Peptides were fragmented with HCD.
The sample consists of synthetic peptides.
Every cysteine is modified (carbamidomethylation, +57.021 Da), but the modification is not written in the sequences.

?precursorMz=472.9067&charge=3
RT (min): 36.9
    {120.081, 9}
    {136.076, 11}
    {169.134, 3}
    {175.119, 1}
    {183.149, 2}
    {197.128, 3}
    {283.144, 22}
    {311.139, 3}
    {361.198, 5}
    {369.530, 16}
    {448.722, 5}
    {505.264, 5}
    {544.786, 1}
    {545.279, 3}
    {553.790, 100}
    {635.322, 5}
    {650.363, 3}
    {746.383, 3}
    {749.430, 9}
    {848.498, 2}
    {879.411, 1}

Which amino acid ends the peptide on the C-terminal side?
Arginine, R.

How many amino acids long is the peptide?
It has 10 residues.

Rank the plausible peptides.
1. FYPISYREWR (99%)

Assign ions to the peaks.
- F immonium, 120.08
- Y immonium, 136.08
- y1, 175.12
- a2, 283.14
- b2, 311.14
- y2, 361.20
- y8^3, 369.53
- y6^2, 448.72
- y7^2, 505.26
- y8-18^2, 544.79
- y8-17^2, 545.28
- y8^2, 553.79
- y9^2, 635.32
- PISYRE internal, 746.38
- y6-17, 879.41